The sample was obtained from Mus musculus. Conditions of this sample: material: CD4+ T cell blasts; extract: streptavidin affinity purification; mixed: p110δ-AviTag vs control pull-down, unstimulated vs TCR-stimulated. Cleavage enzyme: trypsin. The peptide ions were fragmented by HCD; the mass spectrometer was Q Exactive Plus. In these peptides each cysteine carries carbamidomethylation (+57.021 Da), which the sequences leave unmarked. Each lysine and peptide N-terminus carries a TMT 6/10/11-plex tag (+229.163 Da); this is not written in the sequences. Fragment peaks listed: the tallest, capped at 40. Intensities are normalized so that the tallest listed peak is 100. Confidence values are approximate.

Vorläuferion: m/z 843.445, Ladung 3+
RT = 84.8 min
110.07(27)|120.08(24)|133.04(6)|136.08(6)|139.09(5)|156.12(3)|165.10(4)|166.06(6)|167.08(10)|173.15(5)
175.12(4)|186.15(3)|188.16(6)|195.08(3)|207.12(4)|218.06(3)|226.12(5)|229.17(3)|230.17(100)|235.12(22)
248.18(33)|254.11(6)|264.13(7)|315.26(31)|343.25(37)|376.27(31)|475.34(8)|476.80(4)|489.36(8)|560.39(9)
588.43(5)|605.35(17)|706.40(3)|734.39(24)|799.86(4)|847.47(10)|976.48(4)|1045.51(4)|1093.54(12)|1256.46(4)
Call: IPHFGYCDEIDLTQLVK plus a sodium ion in place of a proton (+21.982 Da), site not determined
ID confidence: 40%
Next best: none
Precursor neutral mass: 2527.313 Da
Ion assignments:
110.07 → H immonium
120.08 → F immonium
133.04 → C(cam) immonium
136.08 → Y immonium
230.17 → cleaved tag
315.26 → a1
343.25 → b1
376.27 → y1
475.34 → y2
588.43 → y3
799.86 → b11++
976.48 → y14++
1093.54 → y16++